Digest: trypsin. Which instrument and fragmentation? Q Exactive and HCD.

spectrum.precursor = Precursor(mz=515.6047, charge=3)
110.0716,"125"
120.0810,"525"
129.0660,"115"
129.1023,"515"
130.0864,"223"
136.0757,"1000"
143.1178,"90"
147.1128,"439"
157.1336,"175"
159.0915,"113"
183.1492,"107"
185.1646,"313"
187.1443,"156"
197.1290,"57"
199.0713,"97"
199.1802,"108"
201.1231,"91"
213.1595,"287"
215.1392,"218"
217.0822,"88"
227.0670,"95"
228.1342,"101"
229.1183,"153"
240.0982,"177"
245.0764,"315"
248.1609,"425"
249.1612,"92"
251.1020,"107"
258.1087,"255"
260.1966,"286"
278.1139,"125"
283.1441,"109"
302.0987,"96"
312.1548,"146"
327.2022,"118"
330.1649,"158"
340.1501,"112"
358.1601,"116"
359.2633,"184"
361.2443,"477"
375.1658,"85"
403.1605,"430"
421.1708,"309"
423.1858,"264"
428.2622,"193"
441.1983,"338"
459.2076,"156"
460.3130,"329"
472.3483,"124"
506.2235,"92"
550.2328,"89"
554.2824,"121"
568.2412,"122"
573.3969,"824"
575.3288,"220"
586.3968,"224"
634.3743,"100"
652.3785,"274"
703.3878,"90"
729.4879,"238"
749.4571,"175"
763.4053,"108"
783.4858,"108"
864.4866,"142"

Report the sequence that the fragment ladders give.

The precursor sits at m/z 515.6047 with charge 3+, so the neutral mass is 1543.792 Da.

y ladder (C-terminus first), start = water + proton (19.018):
y1 147.1128: +128.0950 = K
y2 260.1966: +113.0838 = L/I
y3 359.2633: +99.0667 = V
y4 472.3483: +113.0850 = L/I
y5 586.3968: +114.0485 = N
y6 749.4571: +163.0603 = Y
y7 864.4866: +115.0295 = D
From the end of the y ladder to the whole peptide (MH+): 680.31 = a gap, left open

b ladder as read from the N-terminus, with a proton (1.007) as the base:
b2 258.1087: +257.1014 = a gap that fits A + W, or C(+57.02) + P, or E + Q (order open)
b3 421.1708: +163.0621 = Y
b4 568.2412: +147.0704 = F

b 568.2412 plus y 864.4866 differs from the neutral mass plus two protons by 113.08 = L/I

Combined: [257.1014]YFLDYNLVLK. These steps give only the mass of each gap. L is written for L/I.

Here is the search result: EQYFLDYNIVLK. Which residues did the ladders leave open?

EQ accounts for the 257.1014 gap (calc. 257.101).
Whole peptide: calculated 1543.792 Da, measured 1543.792.

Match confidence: 99%
Interpreted peaks:
ion	m/z
Imm-F	120.0810
y1-H2O	129.1023
y1-NH3	130.0864
Imm-Y	136.0757
y1	147.1128
b2-H2O	240.0982
b2	258.1087
y2	260.1966
internal NIV	327.2022
y3	359.2633
b3-H2O	403.1605
b3	421.1708
y4	472.3483
internal LDYN	506.2235
b4-H2O	550.2328
b4	568.2412
y5	586.3968
y6	749.4571
y7	864.4866